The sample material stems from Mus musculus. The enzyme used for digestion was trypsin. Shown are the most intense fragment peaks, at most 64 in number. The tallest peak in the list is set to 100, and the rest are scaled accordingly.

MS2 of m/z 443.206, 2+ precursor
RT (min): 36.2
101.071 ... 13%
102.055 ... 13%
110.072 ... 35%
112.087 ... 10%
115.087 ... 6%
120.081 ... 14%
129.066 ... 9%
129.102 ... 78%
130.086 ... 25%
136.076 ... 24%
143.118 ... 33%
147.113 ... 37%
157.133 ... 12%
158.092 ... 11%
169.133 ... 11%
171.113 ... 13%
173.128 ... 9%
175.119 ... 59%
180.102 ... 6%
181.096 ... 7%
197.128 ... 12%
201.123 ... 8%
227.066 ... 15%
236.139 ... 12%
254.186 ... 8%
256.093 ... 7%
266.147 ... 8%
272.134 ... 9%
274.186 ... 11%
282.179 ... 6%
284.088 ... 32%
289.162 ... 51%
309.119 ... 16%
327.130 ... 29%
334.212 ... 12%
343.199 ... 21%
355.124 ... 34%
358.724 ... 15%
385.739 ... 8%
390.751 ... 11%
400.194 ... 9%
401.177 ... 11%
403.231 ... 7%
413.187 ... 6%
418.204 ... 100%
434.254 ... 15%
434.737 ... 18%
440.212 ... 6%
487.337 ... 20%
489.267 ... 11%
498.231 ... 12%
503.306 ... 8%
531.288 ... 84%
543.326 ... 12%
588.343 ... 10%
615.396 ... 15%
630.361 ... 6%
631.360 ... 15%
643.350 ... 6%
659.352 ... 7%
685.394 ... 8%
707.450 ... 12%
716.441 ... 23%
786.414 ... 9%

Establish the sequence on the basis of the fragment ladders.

With m/z 443.206 and charge 2+, the precursor has a neutral mass of 884.397 Da.

Take water plus a proton (19.018) as the start and read the y series from the C-terminus:
y1 175.119: +156.101 = R
y2 289.162: +114.043 = N
y3 418.204: +129.042 = E
y4 531.288: +113.084 = L/I
y 659.352: +128.064 = perhaps Q, or A + G (order unknown)
From the end of the y ladder to the whole peptide (MH+): 226.05 = a gap, not read here

Starting from a proton (1.007), the b series reads from the N-terminus:
b 227.066: +226.059 = a gap, not read here
b 284.088: +57.022 = G
b 355.124: +71.036 = A

Result: <gap 226.059>GALENR, incomplete where a mass is shown. Read L as L or I.

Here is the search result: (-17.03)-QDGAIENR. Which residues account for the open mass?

(-17.03)-QD accounts for the 226.059 gap (calc. 226.059).
Peptide mass: 884.399 Da (calculated).

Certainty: very strong, 99%
Identified fragments: 101.071 = imm. Q, 102.055 = imm. E, 112.087 = imm. R-NH3, 158.092 = y1-NH3, 175.119 = y1, 227.066 = b2, 256.093 = a3, 266.147 = y4++, 272.134 = y2-NH3, 284.088 = b3, 289.162 = y2, 327.130 = a4, 355.124 = b4, 400.194 = y3-H2O, 401.177 = y3-NH3, 418.204 = y3, 531.288 = y4, 659.352 = y6